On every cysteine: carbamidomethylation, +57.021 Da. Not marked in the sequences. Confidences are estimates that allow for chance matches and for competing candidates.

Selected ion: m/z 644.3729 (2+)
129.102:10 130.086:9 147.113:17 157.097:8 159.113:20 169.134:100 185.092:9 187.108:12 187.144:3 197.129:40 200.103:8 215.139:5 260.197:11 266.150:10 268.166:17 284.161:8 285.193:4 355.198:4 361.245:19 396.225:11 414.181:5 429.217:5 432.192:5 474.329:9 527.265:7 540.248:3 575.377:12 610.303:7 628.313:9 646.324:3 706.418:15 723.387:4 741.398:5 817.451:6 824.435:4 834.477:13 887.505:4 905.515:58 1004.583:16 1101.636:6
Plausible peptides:
1. VSPVAQMTLTLK (high, 99%)
Modifications: none
Molecular formula: C57H102N14O17S
Protein's organism: Homo sapiens
Order not shown by the fragments: V1-S2
Explained peaks: 147.113 -> y1 +K, 260.197 -> y2 +L, 361.245 -> y3 +T, 474.329 -> y4 +L, 575.377 -> y5 +T, 706.418 -> y6 +M, 834.477 -> y7 +Q, 905.515 -> y8 +A, 1004.583 -> y9 +V, 1101.636 -> y10 +P, 187.108 -> b2 +VS, 284.161 -> b3 +P, 129.102 -> y1-H2O, 130.086 -> y1-NH3, 817.451 -> y7-NH3, 887.505 -> y8-H2O, 266.150 -> b3-H2O, 159.113 -> a2, 157.097 -> SP-CO internal, 169.134 -> PV-CO internal, 185.092 -> SP internal, 187.144 -> TL-CO internal, 197.129 -> PV internal, 200.103 -> AQ internal, 215.139 -> TL internal, 268.166 -> PVA internal, 355.198 -> SPVA internal, 396.225 -> PVAQ internal, 432.192 -> AQMT internal, 527.265 -> PVAQM internal, 628.313 -> PVAQMT internal

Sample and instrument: Sample origin: Homo sapiens. The sample was digested using trypsin. Fragmentation by HCD.